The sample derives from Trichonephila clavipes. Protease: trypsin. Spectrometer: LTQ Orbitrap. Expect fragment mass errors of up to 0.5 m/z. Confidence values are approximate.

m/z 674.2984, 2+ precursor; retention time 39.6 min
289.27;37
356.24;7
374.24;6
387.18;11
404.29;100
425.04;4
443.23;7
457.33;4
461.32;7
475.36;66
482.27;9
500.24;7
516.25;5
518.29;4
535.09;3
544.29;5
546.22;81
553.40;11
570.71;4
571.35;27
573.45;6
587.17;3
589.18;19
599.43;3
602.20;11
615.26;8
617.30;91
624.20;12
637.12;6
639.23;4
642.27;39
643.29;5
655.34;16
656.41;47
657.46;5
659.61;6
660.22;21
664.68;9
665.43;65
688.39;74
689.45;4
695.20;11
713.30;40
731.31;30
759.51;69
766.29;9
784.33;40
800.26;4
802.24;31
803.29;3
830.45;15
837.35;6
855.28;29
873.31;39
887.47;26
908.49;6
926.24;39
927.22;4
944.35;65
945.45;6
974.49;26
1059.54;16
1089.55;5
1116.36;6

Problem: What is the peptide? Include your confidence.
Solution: GSGGDSGAAAAAADGGR
Estimated confidence: almost certain, 99%

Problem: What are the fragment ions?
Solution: 289.27: y3, 404.29: y4, 475.36: y5, 546.22: y6, 617.30: y7, 688.39: y8, 759.51: y9, 830.45: y10, 887.47: y11, 974.49: y12, 1089.55: y13, 602.20: y15 2+, 374.24: b5, 461.32: b6, 518.29: b7, 589.18: b8, 660.22: b9, 731.31: b10, 802.24: b11, 873.31: b12, 944.35: b13, 1059.54: b14, 1116.36: b15, 387.18: y4-NH3, 457.33: y5-H2O, 599.43: y7-H2O, 356.24: b5-H2O, 443.23: b6-H2O, 500.24: b7-H2O, 571.35: b8-H2O, 642.27: b9-H2O, 713.30: b10-H2O, 784.33: b11-H2O, 855.28: b12-H2O, 665.43: p-H2O 2+, 643.29: b9-H2O M+1, 689.45: y8 M+1, 803.29: b11 M+1, 945.45: b13 M+1

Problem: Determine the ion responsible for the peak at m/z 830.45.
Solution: The identity of the m/z 830.45 peak is y10: the last 10 residues (AAAAAADGGR), charge 1+.